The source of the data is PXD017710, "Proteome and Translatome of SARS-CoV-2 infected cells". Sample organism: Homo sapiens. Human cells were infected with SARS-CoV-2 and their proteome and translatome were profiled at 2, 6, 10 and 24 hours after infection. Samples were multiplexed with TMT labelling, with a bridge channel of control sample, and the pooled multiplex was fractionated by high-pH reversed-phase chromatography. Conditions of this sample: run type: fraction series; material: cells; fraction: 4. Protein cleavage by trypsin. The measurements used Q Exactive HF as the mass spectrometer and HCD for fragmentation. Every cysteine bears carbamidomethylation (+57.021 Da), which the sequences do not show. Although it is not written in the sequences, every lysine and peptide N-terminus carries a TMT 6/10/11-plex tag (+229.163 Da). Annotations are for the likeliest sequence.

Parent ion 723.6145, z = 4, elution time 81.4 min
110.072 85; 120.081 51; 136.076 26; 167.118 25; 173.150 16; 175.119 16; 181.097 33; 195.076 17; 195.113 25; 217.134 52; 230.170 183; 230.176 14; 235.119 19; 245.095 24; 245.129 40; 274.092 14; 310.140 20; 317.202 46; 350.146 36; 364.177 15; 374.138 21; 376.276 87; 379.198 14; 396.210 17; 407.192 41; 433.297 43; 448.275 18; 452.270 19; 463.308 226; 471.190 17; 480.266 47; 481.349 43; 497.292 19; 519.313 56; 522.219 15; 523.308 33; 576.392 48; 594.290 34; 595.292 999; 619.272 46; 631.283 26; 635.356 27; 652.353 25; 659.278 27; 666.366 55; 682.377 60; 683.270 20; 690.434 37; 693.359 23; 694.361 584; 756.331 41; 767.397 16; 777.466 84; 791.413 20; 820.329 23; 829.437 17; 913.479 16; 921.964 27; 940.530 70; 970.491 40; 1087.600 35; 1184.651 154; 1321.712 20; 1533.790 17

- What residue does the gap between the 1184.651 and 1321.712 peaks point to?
  The peaks are 137.061 apart, matching histidine (H) with residue mass 137.059.

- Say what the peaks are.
  b3 595.292
b4 694.361
y2 463.308
tag ion 230.170
y8 1184.651
y1 376.276
imm(H) 110.072
y5 777.466
y6 940.530
a4 666.366
PF-CO internal 217.134
imm(F) 120.081
y3 576.392
b2 480.266
b1 317.202
PF internal 245.129
y4 690.434
PDH internal 350.146
y7 1087.600
imm(Y) 136.076
y9-H2O 2+ 652.353
PP internal 195.113
PP-CO internal 167.118
PM(+15.99) internal 245.095
PM(+15.99)E internal 374.138
b5 791.413
PPM(+15.99)EPD internal 683.270
y9 1321.712
a2 452.270
HP internal 235.119
PPM(+15.99)E internal 471.190
y11 1533.790
y11 2+ 767.397

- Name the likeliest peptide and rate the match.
  SYDVPPPPM(+15.99)EPDHPFYSNISK (very high, 99%)